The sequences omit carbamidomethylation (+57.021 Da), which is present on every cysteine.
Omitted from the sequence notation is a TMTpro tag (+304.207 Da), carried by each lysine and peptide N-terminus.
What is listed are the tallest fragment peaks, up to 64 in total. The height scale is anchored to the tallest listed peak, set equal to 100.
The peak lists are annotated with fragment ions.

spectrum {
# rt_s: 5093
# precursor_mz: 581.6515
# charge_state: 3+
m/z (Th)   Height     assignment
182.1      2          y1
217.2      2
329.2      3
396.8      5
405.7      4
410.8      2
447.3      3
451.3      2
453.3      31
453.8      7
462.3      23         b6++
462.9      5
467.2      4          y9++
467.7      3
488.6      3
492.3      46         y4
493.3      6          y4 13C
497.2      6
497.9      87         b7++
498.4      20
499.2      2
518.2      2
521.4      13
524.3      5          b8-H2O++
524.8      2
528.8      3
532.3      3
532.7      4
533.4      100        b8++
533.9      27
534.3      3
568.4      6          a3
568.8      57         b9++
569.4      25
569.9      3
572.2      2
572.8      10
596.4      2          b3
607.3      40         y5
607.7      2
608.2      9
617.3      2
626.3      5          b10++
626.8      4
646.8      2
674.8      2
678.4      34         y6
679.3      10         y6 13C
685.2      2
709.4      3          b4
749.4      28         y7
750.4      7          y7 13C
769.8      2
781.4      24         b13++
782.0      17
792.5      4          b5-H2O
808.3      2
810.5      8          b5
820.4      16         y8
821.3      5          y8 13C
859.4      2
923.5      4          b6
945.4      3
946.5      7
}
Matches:
1) SGFLTLAAADPGRY (secure)
Formula: C73[13C]7H124N18[15N]2O23 | Precursor mass error: +0.2 ppm | Share of listed intensity explained: 68% | Neutral mass: 1741.933 Da | Specificity: one end was not made by the enzyme

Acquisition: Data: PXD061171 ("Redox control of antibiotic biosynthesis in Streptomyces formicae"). The analysed material came from Streptomyces formicae. Conditions of this sample: material: whole-cell biomass; medium: SFM agar; time: 5 days growth. Digestion enzyme: trypsin. Spectra were recorded on Orbitrap Eclipse using CID fragmentation. Fragment m/z values are accurate only to about 0.5.